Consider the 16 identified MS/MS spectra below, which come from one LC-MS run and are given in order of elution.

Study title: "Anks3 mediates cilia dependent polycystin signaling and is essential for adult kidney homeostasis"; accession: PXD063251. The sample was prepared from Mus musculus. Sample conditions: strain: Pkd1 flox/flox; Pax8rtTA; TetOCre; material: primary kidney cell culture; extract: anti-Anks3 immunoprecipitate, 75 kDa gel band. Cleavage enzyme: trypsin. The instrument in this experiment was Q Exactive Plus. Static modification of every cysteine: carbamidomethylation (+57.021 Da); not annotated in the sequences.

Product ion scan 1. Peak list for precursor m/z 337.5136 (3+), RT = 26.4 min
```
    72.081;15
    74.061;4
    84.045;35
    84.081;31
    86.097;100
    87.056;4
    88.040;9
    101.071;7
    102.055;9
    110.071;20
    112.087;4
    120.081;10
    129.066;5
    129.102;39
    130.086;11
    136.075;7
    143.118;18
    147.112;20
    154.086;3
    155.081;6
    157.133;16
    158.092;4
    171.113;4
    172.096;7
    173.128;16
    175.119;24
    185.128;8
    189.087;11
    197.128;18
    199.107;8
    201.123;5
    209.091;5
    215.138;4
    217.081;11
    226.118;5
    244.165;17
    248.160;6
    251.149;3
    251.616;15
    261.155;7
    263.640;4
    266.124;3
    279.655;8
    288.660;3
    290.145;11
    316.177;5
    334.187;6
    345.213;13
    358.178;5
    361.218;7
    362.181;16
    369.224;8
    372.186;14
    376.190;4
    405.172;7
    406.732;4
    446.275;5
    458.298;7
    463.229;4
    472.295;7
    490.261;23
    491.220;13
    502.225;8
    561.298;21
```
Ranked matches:
1. EIHELQNK [85%]
Mass error: -0.3 ppm; Neutral mass: 1009.519 Da
Fragment matches: imm L/I at 86.097 | y1-H2O at 129.102 | imm E-H2O at 84.045 | imm K-NH3 at 84.081 | y1 at 147.112 | imm H at 110.071 | b3-H2O at 362.181 | y3-NH3 at 372.186 | b4-H2O at 491.220 | y1-NH3 at 130.086 | a1 at 102.055 | imm Q at 101.071 | y2 at 261.155 | y5++ at 316.177 | y6-NH3++ at 376.190 | y1++ at 74.061 | imm N at 87.056 | a2 at 215.138

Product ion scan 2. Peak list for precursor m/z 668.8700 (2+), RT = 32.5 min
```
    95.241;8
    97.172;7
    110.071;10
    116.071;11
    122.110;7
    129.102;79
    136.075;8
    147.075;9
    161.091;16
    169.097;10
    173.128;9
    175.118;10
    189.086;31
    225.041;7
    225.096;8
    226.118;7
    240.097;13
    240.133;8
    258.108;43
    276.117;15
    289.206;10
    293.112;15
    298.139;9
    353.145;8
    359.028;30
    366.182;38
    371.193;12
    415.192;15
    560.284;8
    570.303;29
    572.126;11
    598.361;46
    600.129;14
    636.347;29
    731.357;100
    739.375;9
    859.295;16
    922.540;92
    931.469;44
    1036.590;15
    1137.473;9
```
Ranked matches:
1. GDKNPNIPKPTR [90%]
Mass error: -0.3 ppm; Neutral mass: 1335.725 Da
Fragment matches: y8 at 922.540 | y5 at 598.361 | b4 at 415.192 | y9 at 1036.590 | y1 at 175.118 | b7 at 739.375

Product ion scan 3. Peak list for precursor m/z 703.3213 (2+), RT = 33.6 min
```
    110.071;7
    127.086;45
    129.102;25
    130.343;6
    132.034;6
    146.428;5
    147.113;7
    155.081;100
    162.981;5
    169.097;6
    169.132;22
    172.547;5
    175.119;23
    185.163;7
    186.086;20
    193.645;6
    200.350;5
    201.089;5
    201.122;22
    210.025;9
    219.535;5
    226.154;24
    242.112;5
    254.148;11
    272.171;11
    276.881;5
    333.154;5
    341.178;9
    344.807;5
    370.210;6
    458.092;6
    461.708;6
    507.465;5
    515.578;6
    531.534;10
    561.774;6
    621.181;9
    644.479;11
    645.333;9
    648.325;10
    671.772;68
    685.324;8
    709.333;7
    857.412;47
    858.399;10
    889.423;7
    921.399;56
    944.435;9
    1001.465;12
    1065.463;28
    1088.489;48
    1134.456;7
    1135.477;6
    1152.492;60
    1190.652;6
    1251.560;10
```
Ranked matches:
1. GPVSGSPDSM[+15.9949]NVSR [90%]
Mass error: -1.6 ppm; Neutral mass: 1404.628 Da
Fragment matches: b2 at 155.081 | y11 at 1152.492 | y8 at 921.399 | y11-CH4SO at 1088.489 | y8-CH4SO at 857.412 | a2 at 127.086 | y10 at 1065.463 | a3 at 226.154 | y1 at 175.119 | y10-CH4SO at 1001.465 | b3 at 254.148 | y12 at 1251.560 | y6-CH4SO at 645.333 | b4 at 341.178 | y9-CH4SO at 944.435 | y6 at 709.333 | y11-NH3 at 1135.477 | internal GSP at 242.112

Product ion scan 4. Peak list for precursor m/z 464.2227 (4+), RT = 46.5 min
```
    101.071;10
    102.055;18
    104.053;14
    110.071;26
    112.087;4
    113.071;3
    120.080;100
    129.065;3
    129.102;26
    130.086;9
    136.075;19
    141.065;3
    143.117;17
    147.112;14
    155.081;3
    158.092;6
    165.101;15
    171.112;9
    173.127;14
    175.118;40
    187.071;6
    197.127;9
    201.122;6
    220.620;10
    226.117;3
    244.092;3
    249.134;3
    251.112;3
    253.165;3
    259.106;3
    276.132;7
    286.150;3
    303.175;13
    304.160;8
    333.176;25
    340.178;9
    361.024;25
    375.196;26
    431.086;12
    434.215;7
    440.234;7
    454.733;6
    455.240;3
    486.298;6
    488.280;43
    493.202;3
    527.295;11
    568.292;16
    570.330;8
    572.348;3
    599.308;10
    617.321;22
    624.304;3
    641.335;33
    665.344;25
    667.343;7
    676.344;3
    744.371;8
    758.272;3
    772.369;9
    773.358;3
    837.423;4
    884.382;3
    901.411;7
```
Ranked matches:
1. FQLDQM[+15.9949]HTTAPGAHGAR [90%]
Mass error: -1.2 ppm; Neutral mass: 1852.862 Da
Fragment matches: imm F at 120.080 | y1 at 175.118 | imm H at 110.071 | y7 at 665.344 | y7++ at 333.176 | y6 at 568.292 | imm M at 104.053 | y3 at 303.175 | imm Q at 101.071 | y4++ at 220.620 | y4 at 440.234 | b2 at 276.132 | y1-NH3 at 158.092 | imm R-NH3 at 112.087 | y9 at 837.423 | y3-NH3 at 286.150 | internal APG at 226.117 | b2-NH3 at 259.106
Likely co-fragmented peptide: LRQENMELAER [z=3] - y2 at 304.160 | y3 at 375.196 | y4 at 488.280 | y5 at 617.321 | b5 at 641.335 | b6 at 772.369 | b7 at 901.411

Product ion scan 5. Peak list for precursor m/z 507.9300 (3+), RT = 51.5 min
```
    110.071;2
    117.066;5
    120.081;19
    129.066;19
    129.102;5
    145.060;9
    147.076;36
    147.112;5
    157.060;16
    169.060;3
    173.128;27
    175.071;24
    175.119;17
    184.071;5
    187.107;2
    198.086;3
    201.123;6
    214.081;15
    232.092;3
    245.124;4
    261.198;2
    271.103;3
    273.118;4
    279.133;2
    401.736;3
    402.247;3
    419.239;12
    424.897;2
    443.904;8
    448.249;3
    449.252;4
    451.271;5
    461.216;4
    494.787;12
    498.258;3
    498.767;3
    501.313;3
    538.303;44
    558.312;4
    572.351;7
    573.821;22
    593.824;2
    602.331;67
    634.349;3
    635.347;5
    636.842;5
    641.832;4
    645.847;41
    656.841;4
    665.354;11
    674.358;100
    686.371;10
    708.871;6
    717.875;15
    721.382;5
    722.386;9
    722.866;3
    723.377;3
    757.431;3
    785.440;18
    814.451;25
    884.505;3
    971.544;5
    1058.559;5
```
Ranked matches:
1. SSGSGASSVVQRPFR [99%]
Mass error: -0.9 ppm; Neutral mass: 1520.768 Da
Fragment matches: y13++ at 674.358 | y11++ at 602.331 | y9++ at 538.303 | y12++ at 645.847 | a2 at 147.076 | b2 at 175.071 | y10++ at 573.821 | imm F at 120.081 | internal GA at 129.066 | y6-NH3 at 785.440 | y1 at 175.119 | b2-H2O at 157.060 | y14++ at 717.875 | b3-H2O at 214.081 | y3 at 419.239 | y8++ at 494.787 | y13-H2O++ at 665.354 | y5-NH3 at 686.371 | internal SG at 145.060 | y14-H2O++ at 708.871 | internal SG-CO at 117.066 | y8-NH3 at 971.544 | y12-H2O++ at 636.842 | y7++ at 451.271 | y4-NH3 at 558.312 | internal GSGA at 273.118 | b3 at 232.092 | y6++ at 401.736 | y7-NH3 at 884.505 | internal SV at 187.107 | y11-NH3++ at 593.824

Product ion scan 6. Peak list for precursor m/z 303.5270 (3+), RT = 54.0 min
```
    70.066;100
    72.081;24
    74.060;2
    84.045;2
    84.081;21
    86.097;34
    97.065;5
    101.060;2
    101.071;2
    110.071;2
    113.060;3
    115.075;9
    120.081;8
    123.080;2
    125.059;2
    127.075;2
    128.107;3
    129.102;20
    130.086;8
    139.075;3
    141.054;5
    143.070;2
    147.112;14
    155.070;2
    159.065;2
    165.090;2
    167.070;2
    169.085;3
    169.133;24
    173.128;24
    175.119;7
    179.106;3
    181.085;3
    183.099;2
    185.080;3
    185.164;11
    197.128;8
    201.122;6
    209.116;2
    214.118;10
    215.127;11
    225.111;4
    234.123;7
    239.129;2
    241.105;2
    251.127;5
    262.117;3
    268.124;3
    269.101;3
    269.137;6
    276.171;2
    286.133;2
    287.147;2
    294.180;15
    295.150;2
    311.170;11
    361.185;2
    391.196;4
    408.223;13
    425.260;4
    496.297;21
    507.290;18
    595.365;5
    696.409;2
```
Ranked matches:
1. LVTVALHR [99%]
Mass error: -1.3 ppm; Neutral mass: 907.559 Da
Fragment matches: imm L/I at 86.097 | imm V at 72.081 | y4 at 496.297 | a2 at 185.164 | y1 at 175.119 | y5 at 595.365 | y3 at 425.260 | y6 at 696.409 | imm T at 74.060 | imm H at 110.071 | y2-NH3 at 295.150

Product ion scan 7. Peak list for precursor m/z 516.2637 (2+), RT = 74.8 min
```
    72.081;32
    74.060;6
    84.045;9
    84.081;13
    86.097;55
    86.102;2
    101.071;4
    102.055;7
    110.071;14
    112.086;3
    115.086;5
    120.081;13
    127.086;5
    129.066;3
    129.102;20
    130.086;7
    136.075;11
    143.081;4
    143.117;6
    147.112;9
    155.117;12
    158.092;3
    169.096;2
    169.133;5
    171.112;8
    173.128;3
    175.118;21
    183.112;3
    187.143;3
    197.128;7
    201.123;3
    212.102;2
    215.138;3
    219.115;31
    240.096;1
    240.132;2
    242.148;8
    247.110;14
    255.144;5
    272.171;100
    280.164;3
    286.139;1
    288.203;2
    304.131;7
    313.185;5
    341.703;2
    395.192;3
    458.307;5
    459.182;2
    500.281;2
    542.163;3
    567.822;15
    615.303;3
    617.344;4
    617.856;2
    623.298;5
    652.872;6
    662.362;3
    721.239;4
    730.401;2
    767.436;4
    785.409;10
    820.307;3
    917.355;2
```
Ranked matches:
1. M[+15.9949]VGLDIDPR [99%]
Mass error: +1.1 ppm; Neutral mass: 1030.513 Da
Fragment matches: y2 at 272.171 | imm L/I at 86.097 | imm V at 72.081 | a2 at 219.115 | y1 at 175.118 | b2 at 247.110 | y7 at 785.409 | internal GL at 171.112 | b3 at 304.131 | internal GL-CO at 143.117 | y2-NH3 at 255.144 | b2-CH4SO at 183.112 | y5 at 615.303 | imm R-NH3 at 112.086 | y1-NH3 at 158.092 | b3-CH4SO at 240.132 | y4 at 500.281 | internal GLD at 286.139
Likely co-fragmented peptide: AAVAVPNRPPDAVLR [z=3] - b2 at 143.081 | b3 at 242.148 | y2 at 288.203 | b4 at 313.185 | y4 at 458.307 | y7 at 767.436

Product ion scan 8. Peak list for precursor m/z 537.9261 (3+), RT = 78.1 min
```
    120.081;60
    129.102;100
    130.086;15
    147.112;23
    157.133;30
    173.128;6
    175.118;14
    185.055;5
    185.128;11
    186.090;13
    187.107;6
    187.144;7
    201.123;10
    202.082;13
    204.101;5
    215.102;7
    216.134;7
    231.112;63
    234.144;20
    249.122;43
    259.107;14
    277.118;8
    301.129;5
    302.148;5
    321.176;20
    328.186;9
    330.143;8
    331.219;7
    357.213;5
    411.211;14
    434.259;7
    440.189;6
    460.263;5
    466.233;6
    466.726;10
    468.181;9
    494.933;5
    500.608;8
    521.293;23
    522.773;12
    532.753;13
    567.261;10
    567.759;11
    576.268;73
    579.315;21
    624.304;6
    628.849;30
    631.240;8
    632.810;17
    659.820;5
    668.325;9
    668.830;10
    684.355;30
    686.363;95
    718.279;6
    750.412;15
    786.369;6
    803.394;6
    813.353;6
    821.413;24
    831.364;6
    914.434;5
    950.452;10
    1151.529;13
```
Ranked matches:
1. EFALSNEHYSLSSK [99%]
Mass error: -0.7 ppm; Neutral mass: 1610.756 Da
Fragment matches: y1-H2O at 129.102 | y10++ at 576.268 | imm F at 120.081 | a2 at 249.122 | internal AL-CO at 157.133 | y6 at 684.355 | y7 at 821.413 | y1 at 147.112 | y5 at 521.293 | y2 at 234.144 | y3 at 321.176 | y11++ at 632.810 | y1-NH3 at 130.086 | y7++ at 411.211 | b2-H2O at 259.107 | y10 at 1151.529 | y9++ at 532.753 | internal SN at 202.082 | y10-NH3++ at 567.759 | internal AL at 185.128 | y8-H2O++ at 466.726 | internal LS at 201.123 | y10-H2O++ at 567.261 | y12++ iso1 at 668.830 | y8 at 950.452 | internal SNEH at 468.181 | y12++ at 668.325 | b2 at 277.118 | b3-H2O at 330.143 | y4 at 434.259 | y2-H2O at 216.134 | internal LS-CO at 173.128 | y12-NH3++ at 659.820 | internal HY at 301.129

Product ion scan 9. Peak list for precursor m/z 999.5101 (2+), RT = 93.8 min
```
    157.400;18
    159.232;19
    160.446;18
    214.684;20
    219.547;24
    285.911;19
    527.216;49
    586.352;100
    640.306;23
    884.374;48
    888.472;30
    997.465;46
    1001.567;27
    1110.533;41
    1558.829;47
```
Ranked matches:
1. SSQHSLDELINTSPQTIK [90%]
Mass error: -0.5 ppm; Neutral mass: 1997.006 Da
Fragment matches: y5 at 586.352 | b5 at 527.216 | b8 at 884.374 | y14 at 1558.829 | b9 at 997.465 | b10 at 1110.533 | y8 at 888.472 | y9 at 1001.567 | b6 at 640.306

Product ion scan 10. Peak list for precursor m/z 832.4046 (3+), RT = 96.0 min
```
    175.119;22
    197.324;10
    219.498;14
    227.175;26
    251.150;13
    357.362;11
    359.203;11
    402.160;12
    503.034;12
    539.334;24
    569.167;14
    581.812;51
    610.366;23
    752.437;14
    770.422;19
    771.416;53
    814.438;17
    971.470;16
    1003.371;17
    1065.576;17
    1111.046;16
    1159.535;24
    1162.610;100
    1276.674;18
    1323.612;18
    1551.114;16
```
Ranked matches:
1. GSMSSGLEFVSHNPPSEAAAPPVAR [90%]
Mass error: +0.4 ppm; Neutral mass: 2494.192 Da
Fragment matches: y12 at 1162.610 | y12++ at 581.812 | y5 at 539.334 | y6 at 610.366 | y1 at 175.119 | y13 at 1276.674 | y11 at 1065.576 | y8 at 752.437

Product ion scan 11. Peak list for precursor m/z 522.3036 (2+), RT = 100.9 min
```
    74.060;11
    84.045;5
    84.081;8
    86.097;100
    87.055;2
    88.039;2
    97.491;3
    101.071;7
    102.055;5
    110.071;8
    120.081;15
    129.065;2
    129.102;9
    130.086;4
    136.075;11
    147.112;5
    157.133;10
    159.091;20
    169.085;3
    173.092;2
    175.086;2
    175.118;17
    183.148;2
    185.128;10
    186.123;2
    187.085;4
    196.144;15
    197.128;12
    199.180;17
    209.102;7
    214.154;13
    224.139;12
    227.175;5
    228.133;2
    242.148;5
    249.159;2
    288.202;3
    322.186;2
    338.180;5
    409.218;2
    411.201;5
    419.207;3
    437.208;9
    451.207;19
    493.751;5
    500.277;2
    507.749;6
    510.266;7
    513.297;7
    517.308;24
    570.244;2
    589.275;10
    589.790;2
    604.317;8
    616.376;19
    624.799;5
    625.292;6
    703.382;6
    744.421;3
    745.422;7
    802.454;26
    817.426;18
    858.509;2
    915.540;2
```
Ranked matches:
1. QLWVTQLR [99%]
Mass error: +0.3 ppm; Neutral mass: 1042.593 Da
Fragment matches: imm L/I at 86.097 | y6 at 802.454 | y4 at 517.308 | imm W at 159.091 | y5 at 616.376 | y1 at 175.118 | a2 at 214.154 | b2-H2O at 224.139 | imm T at 74.060 | b4-NH3 at 510.266 | a1 at 101.071 | prec-H2O++ at 513.297 | imm Q-NH3 at 84.045 | b3-NH3 at 411.201 | b2 at 242.148 | y2 at 288.202 | y7 at 915.540 | y4-NH3 at 500.277

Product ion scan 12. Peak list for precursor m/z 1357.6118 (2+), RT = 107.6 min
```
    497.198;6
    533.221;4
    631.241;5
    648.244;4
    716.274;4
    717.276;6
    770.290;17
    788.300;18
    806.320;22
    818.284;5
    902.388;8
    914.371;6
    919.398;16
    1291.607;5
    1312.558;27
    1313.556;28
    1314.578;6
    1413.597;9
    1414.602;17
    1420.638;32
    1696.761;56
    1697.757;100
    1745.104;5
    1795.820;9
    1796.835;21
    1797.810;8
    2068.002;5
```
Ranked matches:
1. DSASDTASAIVPSVTPSVDSDDESFSK [90%]
Mass error: +0.0 ppm; Neutral mass: 2713.209 Da
Fragment matches: y16 iso1 at 1697.757 | y16 at 1696.761 | y12 iso1 at 1313.556 | y12 at 1312.558 | b9 at 806.320 | b9-H2O at 788.300 | b10 at 919.398 | y13 at 1413.597 | y17 at 1795.820 | y8 at 914.371 | b7 at 648.244

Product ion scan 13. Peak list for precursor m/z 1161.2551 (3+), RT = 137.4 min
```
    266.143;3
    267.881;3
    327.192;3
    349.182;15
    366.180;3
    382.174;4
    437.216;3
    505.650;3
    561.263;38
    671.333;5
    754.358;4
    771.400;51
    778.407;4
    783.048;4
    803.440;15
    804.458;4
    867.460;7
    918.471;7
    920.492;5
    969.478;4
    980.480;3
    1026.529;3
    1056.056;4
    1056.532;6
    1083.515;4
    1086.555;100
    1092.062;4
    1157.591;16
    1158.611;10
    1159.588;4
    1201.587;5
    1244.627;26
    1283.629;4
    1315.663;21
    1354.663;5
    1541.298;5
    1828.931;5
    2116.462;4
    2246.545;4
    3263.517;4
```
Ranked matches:
1. LNTDATAEGLNTVAPVSPSQSLASAPAFPIPDSSR [90%]
Mass error: +1.8 ppm; Neutral mass: 3480.743 Da
Fragment matches: y10 at 1086.555 | y7 at 771.400 | y5 at 561.263 | y12 at 1244.627 | y13 at 1315.663 | y11 at 1157.591 | y3 at 349.182 | y8 at 918.471 | b14-NH3 at 1354.663 | b12 at 1201.587 | b13-NH3 at 1283.629 | y21++ at 1056.056

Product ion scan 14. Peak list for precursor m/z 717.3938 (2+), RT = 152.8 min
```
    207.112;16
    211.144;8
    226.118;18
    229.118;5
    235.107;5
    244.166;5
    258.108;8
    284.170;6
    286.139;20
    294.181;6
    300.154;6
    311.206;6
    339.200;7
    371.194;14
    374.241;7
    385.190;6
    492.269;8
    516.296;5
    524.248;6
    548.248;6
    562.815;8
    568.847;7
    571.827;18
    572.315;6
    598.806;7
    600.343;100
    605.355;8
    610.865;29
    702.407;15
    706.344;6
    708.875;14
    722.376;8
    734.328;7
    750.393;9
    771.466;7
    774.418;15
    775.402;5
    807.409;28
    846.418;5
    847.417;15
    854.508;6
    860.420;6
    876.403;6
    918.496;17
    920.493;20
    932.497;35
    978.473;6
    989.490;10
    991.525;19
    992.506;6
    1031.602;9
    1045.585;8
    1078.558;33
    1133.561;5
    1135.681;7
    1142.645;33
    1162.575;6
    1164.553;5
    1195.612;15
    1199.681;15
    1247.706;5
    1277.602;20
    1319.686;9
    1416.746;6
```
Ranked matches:
1. SFPALM[+15.9949]ELVLAAR [90%]
Mass error: -1.2 ppm; Neutral mass: 1432.773 Da
Fragment matches: y11++ at 600.343 | y8 at 918.496 | a2 at 207.112 | y11 at 1199.681 | prec-NH3++ at 708.875 | y9 at 1031.602 | y11-CH4SO at 1135.681 | y7 at 771.466 | b4-H2O at 385.190 | y8-CH4SO at 854.508 | b2 at 235.107 | y9++ at 516.296

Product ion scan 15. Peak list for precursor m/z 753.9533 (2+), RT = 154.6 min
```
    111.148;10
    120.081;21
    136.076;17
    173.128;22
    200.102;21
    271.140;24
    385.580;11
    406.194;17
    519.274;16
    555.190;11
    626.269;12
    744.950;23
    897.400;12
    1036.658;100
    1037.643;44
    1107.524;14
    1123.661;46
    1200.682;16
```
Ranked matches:
1. QAALSPALLSGLLPR [90%]
Mass error: -0.6 ppm; Neutral mass: 1505.892 Da
Fragment matches: y10 at 1036.658 | y11 at 1123.661 | b3 at 271.140 | prec-H2O++ at 744.950 | b2 at 200.102

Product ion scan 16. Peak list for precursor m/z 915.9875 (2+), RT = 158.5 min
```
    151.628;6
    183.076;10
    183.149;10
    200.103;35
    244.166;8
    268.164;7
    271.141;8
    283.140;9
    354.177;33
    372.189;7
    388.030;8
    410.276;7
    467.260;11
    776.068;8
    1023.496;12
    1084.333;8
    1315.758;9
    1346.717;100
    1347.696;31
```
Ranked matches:
1. AQATIPLLGYVVDDMPK [90%]
Mass error: +0.4 ppm; Neutral mass: 1829.960 Da
Fragment matches: y12 at 1346.717 | b2 at 200.103 | b4-H2O at 354.177 | y9 at 1023.496 | b5-H2O at 467.260 | b2-NH3 at 183.076 | y2 at 244.166 | b3 at 271.141 | b4 at 372.189